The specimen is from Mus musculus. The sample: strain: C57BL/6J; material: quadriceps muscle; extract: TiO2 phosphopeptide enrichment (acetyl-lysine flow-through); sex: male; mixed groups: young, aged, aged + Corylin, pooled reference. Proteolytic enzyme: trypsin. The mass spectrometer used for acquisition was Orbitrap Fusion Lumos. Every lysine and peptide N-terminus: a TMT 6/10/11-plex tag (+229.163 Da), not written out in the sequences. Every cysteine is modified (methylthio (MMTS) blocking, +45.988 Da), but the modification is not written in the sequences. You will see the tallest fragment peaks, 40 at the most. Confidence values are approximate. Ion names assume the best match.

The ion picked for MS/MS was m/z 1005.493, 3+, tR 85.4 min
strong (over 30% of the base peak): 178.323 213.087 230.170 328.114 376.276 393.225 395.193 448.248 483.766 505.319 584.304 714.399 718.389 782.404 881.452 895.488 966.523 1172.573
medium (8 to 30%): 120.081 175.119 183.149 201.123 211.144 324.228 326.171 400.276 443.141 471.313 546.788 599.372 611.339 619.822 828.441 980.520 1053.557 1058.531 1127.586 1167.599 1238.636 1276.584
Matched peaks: y1 175.119 | y3 393.225 | y6 718.389 | y7 881.452 | y8 980.520 | y9 1127.586 | y10 1276.584 | b3 611.339 | b5 782.404 | b6 895.488 | b7 966.523 | b8 1053.557 | b10 1167.599 | b11 1238.636 | PL-CO internal 183.149 | SL internal 201.123 | PL internal 211.144 | PLD internal 326.171 | imm. F 120.081 | intact tag 230.170
Candidate: YFAGNLASGGAAGATSLCFVYPLDFAR 99%
Backbone bonds with an ion: 14 of 26
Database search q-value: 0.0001
Observed mass: 3013.457 Da